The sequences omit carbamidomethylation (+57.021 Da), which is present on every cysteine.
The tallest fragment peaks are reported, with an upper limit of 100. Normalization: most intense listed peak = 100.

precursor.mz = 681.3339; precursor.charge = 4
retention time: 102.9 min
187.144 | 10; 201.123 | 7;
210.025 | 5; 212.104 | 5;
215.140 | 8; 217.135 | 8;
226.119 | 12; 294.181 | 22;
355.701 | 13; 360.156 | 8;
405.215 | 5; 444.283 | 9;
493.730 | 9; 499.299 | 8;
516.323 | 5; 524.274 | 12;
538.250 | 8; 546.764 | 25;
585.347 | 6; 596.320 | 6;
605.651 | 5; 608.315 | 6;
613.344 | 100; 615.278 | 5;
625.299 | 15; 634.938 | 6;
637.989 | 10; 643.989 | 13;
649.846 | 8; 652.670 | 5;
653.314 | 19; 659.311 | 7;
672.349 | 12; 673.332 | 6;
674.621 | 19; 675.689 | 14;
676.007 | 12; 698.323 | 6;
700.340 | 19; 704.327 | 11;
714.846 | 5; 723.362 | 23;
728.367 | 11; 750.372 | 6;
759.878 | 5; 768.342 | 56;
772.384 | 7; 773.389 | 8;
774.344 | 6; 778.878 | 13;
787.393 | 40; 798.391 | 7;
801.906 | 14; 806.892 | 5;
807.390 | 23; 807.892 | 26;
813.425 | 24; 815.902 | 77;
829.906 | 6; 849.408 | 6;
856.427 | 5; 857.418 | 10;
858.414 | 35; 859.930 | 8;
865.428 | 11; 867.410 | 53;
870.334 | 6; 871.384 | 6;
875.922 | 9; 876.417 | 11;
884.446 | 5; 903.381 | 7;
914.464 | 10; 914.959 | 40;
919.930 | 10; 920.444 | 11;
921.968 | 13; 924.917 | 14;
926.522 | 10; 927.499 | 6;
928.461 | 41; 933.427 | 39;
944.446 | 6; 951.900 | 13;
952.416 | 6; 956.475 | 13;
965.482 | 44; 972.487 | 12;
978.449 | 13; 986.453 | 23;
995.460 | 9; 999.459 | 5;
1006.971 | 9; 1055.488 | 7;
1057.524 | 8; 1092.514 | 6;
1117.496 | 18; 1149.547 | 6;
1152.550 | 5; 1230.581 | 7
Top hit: SRVVGNPFDSRTEQGPQVDETQ(deam)FK
Match confidence: 95%
Modified residues: deamidation on Q22 | Theoretical neutral mass: 2721.2994 Da | Precursor error: +2.6 ppm | Share of listed intensity explained: 54% | Bonds covered: 15 of 23 | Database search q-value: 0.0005 | From protein: Aldehyde dehydrogenase, mitochondrial (Aldh2, P47738) | Protein's organism: Mus musculus
Assignments: y2 (294.181); y4 (524.274); y5 (653.314); y6 (768.342); y7 (867.410); y8 (995.460); y9 (1092.514); y9^2+ (546.764); y10 (1149.547); y15^2+ (875.922); y16^2+ (933.427); y17^2+ (1006.971); y18^2+ (1055.488); b5 (499.299); b6 (613.344); b7^2+ (355.701); b9 (972.487); b11^2+ (608.315); b13^2+ (723.362); b14^2+ (787.393); b15^2+ (815.902); b17^2+ (928.461); y3-18 (405.215); y7-18 (849.408); y8-17 (978.449); y9-17^2+ (538.250); y16-17^2+ (924.917); b6-17 (596.320); b13-17^2+ (714.846); b14-17^2+ (778.878); b15-18^2+ (806.892); b15-17^2+ (807.390); b17-17^2+ (919.930); a6 (585.347); int(NP) (212.104); int(PQ) (226.119); int(PFD) (360.156); b15-17^2+ 13C (807.892); y15^2+ 13C (876.417)

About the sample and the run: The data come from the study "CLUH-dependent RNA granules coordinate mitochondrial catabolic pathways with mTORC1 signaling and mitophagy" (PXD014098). In terms of species, the sample is from Mus musculus. Sample details: material: primary hepatocytes; genotype: liver-specific Cluh knockout. Proteins were cut into peptides with trypsin. Data were collected with HCD fragmentation on Q Exactive.